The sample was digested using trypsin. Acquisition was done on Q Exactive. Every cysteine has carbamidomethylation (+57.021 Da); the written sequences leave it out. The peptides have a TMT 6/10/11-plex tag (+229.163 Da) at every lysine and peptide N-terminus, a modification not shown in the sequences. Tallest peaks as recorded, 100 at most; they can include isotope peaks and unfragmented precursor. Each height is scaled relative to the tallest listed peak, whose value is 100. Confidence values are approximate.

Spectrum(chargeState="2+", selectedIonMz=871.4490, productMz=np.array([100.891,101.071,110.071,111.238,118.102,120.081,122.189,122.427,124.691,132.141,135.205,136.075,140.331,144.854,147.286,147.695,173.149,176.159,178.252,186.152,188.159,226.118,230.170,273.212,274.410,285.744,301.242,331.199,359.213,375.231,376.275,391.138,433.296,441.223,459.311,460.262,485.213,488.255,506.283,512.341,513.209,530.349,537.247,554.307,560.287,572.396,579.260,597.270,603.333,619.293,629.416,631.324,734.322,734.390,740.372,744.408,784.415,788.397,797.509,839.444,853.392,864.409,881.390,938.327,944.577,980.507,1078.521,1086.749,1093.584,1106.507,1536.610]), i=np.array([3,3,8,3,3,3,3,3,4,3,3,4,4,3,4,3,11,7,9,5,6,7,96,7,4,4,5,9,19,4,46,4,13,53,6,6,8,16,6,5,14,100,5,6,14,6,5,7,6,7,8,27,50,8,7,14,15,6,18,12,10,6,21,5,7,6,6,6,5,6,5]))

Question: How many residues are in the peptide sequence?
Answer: The peptide has 10 residues.

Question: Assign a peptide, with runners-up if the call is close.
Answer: EEMDFPQLM(+15.99)K - firm, 99%

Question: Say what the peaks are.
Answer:
ion	m/z
immonium Q	101.07
immonium F	120.08
tag ion	230.17
b1+	359.21
y1+	376.28
y2-CH4SO+	459.31
a2+	460.26
b2+	488.26
y2-NH3+	506.28
y3-CH4SO+	572.40
b3+	619.29
b4+	734.32
y5-CH4SO+	797.51
precursor-CH4SO++	839.44
a5+	853.39
b5+	881.39
y6-CH4SO+	944.58
b7+	1106.51

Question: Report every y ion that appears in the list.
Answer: y1.

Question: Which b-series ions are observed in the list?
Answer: b1, b2, b3, b4, b5 and b7.

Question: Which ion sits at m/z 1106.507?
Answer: The signal at m/z 1106.507 is annotated b7+: the first 7 residues (EEMDFPQ), charge 1+.

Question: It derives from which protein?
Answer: Eukaryotic translation initiation factor 3 subunit D (EIF3D, O15371), residues 172 to 181.